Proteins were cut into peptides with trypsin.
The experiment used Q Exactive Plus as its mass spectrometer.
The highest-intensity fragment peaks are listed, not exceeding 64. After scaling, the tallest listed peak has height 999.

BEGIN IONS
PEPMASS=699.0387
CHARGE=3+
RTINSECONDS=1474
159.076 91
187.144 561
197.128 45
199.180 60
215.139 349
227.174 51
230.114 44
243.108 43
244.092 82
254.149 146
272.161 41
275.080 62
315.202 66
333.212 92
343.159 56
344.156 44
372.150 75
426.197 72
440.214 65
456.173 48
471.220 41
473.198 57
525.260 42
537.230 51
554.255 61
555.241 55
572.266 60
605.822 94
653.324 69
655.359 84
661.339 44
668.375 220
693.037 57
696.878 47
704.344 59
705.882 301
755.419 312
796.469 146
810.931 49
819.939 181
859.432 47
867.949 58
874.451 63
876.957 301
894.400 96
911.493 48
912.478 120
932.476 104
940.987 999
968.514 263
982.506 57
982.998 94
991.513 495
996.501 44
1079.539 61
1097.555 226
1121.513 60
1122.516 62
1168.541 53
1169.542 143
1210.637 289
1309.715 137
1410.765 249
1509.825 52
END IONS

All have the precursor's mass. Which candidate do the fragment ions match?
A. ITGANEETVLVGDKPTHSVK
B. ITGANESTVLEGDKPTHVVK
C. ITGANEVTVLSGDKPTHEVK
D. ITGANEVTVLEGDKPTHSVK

Best fit: D

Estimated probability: 99%
What each peak is: 333.21 [y3], 668.38 [y6], 796.47 [y7], 911.49 [y8], 968.51 [y9], 1097.56 [y10], 1210.64 [y11], 605.82 [y11 2+], 1309.72 [y12], 655.36 [y12 2+], 1410.77 [y13], 705.88 [y13 2+], 1509.83 [y14], 755.42 [y14 2+], 819.94 [y15 2+], 876.96 [y16 2+], 912.48 [y17 2+], 940.99 [y18 2+], 991.51 [y19 2+], 661.34 [y19 3+], 215.14 [b2], 272.16 [b3], 315.20 [y3-H2O], 1079.54 [y10-H2O], 696.88 [y13-H2O 2+], 810.93 [y15-H2O 2+], 867.95 [y16-H2O 2+], 932.48 [y18-NH3 2+], 982.51 [y19-H2O 2+], 983.00 [y19-NH3 2+], 197.13 [b2-H2O], 254.15 [b3-H2O], 440.21 [b5-NH3], 187.14 [a2], 693.04 [precursor-H2O 3+], 159.08 [int TG], 230.11 [int TGA], 243.11 [int GAN], 244.09 [int NE], 343.16 [int NEV], 344.16 [int TGAN], 372.15 [int GANE]